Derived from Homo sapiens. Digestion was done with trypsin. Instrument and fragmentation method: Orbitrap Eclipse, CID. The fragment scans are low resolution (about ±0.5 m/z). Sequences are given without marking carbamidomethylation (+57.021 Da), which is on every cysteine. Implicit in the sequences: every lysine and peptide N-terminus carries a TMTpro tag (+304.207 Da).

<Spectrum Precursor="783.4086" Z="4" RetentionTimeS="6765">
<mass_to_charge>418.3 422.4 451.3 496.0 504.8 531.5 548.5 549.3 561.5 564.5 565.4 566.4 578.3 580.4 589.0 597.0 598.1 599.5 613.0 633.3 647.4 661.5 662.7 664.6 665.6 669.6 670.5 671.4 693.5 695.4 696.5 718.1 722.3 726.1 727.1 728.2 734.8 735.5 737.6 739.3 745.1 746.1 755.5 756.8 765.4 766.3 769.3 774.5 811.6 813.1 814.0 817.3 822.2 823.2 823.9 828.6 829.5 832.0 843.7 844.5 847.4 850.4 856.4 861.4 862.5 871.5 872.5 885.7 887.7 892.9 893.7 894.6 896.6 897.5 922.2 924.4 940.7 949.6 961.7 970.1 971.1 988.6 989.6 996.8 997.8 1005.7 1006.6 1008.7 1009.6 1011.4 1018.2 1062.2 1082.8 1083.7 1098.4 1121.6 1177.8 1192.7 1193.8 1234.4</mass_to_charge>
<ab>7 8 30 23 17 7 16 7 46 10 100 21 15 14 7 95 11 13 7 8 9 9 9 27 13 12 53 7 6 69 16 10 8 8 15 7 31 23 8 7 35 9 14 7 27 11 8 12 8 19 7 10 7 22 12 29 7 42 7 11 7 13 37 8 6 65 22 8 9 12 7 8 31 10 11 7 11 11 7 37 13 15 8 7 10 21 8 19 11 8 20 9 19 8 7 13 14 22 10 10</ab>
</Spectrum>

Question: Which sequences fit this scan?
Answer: LIDQSFLAFESSCMTFGDLVNK
ID confidence: near certain

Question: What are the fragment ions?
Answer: {"418.3": "b1", "451.3": "y1", "531.5": "b2", "561.5": "b7^2+", "565.4": "y2", "566.4": "y2 13C", "597.0": "b8^2+", "664.6": "y3", "665.6": "y3 13C", "670.5": "b9^2+", "745.1": "y10^2+", "774.5": "b4", "822.2": "b12^2+", "832.0": "y12^2+", "844.5": "b5-NH3", "861.4": "b5", "896.6": "y13^2+", "949.6": "y6", "970.1": "y14^2+", "1005.7": "y15^2+", "1008.7": "b6", "1009.6": "b6 13C", "1018.2": "b15^2+", "1062.2": "y16^2+", "1121.6": "b7", "1177.8": "b18^2+", "1192.7": "b8", "1193.8": "b8 13C", "1234.4": "b19^2+ or y19-H2O^2+"}

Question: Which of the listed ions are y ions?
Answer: y1, y2, y3, y6, y10, y12, y13, y14, y15 and y16.

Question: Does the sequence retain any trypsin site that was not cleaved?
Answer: No.

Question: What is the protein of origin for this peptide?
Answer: TBC1 domain family member 24 (TBC1D24, Q9ULP9), residues 168 to 189.

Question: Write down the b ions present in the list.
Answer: b1, b2, b4, b5, b6, b7, b8, b9, b12, b15 and b18.